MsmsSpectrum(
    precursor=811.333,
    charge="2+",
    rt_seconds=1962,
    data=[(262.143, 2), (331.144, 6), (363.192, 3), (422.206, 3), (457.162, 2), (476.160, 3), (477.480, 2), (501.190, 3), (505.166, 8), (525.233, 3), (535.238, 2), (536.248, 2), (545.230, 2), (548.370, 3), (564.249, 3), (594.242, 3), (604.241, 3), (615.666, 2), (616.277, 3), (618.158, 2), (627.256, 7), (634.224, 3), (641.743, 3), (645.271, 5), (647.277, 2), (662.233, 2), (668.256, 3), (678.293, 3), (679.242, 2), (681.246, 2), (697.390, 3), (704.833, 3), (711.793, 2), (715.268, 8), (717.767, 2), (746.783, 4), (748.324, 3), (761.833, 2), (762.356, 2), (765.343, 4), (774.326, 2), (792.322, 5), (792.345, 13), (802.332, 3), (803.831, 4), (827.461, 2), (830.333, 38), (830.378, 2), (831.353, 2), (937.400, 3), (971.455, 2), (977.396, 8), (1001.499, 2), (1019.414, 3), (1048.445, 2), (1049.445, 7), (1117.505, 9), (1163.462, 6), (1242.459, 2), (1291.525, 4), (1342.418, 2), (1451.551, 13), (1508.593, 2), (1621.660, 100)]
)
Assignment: LGC[+57.0215]QDAFPEVY[+79.9663]DK
Reliability: 0.99
Mods: carbamidomethylation on C3 and phosphorylation on Y11
Chemical formula: C68H101N16O26PS
Matched intensity: 67%
Backbone bonds with an ion: 10 of 12
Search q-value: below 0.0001
Protein match: Delta(24)-sterol reductase (DHCR24, Q15392)
Location: 497-509
Protein's organism: Homo sapiens
Residues whose order the peaks leave open: P8-E9, D12-K13
Labelled peaks: [(262.143, "y2"), (505.166, "y3"), (604.241, "y4"), (830.333, "y6"), (977.396, "y7"), (1048.445, "y8"), (1163.462, "y9"), (1291.525, "y10"), (1451.551, "y11"), (1508.593, "y12"), (331.144, "b3"), (645.271, "b6"), (792.345, "b7"), (1117.505, "b10"), (715.268, "y5-H2O"), (717.767, "y11-NH3 2+"), (627.256, "b6-H2O"), (774.326, "b7-H2O"), (762.356, "precursor-H3PO4 2+"), (802.332, "precursor-H2O 2+"), (1621.660, "precursor")]

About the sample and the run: organism=Homo sapiens. Experimental condition: strain: HEK293T; material: cell lysate; extract: TiO2 phosphopeptide enrichment. The digestion used trypsin.